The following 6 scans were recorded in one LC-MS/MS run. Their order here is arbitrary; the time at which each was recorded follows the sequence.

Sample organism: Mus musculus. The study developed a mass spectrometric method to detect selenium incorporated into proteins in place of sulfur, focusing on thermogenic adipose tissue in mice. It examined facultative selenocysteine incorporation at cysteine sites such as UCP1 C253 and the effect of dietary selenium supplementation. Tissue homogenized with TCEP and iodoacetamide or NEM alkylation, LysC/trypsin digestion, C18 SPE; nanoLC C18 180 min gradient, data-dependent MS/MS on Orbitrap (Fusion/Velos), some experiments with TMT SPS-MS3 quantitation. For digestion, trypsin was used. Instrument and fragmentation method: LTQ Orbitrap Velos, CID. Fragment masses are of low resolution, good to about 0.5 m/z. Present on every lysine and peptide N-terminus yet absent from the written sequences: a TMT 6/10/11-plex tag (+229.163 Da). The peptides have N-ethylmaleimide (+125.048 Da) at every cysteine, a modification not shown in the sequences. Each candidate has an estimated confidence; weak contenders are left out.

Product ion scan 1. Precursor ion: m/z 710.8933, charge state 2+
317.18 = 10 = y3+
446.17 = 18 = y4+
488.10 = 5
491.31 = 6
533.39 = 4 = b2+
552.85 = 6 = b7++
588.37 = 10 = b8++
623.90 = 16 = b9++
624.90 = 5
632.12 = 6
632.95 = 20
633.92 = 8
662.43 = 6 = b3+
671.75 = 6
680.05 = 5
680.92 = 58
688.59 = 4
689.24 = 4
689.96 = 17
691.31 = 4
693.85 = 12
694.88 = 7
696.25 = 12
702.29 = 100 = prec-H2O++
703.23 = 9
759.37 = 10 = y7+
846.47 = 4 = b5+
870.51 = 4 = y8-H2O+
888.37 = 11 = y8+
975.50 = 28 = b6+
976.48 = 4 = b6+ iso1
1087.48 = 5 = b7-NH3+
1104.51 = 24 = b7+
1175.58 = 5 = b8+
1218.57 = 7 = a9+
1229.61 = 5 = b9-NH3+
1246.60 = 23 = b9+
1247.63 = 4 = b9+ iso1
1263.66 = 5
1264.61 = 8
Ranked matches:
- FRELAEEAAR - 0.99
Elution time: 20.7 minutes

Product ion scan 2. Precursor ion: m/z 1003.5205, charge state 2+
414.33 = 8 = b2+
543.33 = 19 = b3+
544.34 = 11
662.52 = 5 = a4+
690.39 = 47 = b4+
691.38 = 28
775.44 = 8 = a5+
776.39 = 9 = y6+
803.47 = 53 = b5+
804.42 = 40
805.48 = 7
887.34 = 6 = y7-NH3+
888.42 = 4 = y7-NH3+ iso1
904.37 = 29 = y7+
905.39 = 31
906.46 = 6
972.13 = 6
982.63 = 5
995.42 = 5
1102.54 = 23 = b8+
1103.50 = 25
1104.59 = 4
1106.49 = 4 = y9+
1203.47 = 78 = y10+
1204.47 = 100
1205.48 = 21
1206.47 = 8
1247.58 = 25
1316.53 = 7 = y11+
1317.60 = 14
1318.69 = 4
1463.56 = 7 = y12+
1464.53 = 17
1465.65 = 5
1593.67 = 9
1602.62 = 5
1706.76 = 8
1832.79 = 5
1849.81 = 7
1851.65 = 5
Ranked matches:
- ALEFIPSDQQNEMVR - 0.99
Elution time: 55.4 minutes

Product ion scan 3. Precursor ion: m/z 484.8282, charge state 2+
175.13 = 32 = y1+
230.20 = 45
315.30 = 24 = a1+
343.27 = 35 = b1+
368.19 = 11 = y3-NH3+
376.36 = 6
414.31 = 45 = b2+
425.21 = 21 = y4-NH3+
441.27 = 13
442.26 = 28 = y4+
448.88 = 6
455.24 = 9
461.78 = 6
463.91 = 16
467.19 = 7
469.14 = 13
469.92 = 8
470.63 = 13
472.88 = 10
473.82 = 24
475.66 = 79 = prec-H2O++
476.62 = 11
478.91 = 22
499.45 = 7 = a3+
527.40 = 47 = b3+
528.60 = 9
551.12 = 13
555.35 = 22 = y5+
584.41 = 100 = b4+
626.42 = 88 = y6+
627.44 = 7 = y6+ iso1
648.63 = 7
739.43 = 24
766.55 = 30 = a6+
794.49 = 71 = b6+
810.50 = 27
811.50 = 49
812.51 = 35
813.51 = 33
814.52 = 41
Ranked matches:
- IAIGPLR - 0.99
Elution time: 33.6 minutes

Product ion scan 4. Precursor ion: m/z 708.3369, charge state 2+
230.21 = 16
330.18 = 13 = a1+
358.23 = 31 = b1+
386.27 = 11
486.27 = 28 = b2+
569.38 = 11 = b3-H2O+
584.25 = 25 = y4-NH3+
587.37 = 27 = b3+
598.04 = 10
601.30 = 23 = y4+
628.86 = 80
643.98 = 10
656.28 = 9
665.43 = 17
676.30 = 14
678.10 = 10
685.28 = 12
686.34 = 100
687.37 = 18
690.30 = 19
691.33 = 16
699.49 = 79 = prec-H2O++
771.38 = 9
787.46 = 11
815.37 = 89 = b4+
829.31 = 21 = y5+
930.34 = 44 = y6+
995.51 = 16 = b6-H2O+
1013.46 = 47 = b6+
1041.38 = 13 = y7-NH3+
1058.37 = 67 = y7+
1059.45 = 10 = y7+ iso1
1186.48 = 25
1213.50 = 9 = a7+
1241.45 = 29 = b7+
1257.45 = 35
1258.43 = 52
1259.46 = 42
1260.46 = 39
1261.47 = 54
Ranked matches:
- QQTCPTCR - 0.99
Elution time: 16.1 minutes

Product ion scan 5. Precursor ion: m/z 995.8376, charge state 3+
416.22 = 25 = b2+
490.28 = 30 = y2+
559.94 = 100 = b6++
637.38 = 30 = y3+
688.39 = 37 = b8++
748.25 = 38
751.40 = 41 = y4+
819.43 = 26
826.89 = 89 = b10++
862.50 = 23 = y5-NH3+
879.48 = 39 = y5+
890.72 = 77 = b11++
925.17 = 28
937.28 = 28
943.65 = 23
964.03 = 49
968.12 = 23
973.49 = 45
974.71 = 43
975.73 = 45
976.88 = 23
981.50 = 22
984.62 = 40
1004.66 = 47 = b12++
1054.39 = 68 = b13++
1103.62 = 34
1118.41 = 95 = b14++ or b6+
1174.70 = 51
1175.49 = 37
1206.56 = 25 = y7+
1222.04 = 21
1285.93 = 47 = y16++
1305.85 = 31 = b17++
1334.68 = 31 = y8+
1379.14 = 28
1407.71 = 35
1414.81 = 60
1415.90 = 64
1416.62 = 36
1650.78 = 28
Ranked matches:
- ADETKDEQFEQCVQNFNK - 0.99
Elution time: 58.0 minutes

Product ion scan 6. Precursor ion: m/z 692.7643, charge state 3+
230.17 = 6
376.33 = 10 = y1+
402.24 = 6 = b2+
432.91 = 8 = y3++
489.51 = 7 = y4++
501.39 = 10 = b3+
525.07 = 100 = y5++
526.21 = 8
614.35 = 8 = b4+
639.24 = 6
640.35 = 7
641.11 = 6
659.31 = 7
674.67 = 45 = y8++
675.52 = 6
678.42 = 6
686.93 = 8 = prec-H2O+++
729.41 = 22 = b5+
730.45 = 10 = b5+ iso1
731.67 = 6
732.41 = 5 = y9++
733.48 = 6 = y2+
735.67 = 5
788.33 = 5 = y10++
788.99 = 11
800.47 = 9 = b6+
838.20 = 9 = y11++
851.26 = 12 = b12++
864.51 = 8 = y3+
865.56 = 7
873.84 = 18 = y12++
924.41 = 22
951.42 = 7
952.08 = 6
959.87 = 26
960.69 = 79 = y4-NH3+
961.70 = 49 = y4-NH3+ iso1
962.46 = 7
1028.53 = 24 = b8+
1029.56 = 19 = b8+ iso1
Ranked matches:
- TAVLDAIDALMKK - 0.99
Elution time: 109.4 minutes